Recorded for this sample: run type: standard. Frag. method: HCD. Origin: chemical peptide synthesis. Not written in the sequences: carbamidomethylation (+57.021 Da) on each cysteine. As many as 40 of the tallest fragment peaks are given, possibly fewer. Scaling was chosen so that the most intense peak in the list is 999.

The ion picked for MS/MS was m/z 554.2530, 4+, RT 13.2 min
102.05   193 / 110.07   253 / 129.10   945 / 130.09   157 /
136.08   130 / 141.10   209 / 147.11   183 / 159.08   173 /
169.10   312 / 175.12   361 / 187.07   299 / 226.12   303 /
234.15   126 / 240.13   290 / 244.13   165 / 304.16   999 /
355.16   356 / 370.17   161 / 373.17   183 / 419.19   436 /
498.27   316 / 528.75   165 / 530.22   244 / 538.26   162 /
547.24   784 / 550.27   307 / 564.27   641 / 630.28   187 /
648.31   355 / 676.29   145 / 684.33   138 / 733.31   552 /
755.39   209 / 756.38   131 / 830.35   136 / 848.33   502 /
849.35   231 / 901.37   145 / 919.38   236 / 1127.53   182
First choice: DKEAGEKPSGGAPAADGEQDER, probability 0.99
Mods: none; Share of listed intensity explained: 71%; Bonds covered: 13 of 21; Observed mass: 2212.983 Da; Stretches of unproven order: D1-K2, A4-E6, K7-G11, P13-A14
Fragment matches:
  102.05 Imm-E
  141.10 internal AP-CO
  159.08 internal GE-CO
  169.10 internal AP
  175.12 y1+
  187.07 internal GE
  226.12 b2-H2O+
  240.13 internal APA
  244.13 b2+
  304.16 y2+
  355.16 b3-H2O+
  370.17 internal PSGGA
  373.17 b3+
  419.19 y3+
  528.75 b11++
  530.22 y4-NH3+
  547.24 y4+
  564.27 b12++
  630.28 b6+
  648.31 b14++
  676.29 y5+
  733.31 y6+
  848.33 y7+
  901.37 y8-H2O+
  919.38 y8+
  1127.53 b12+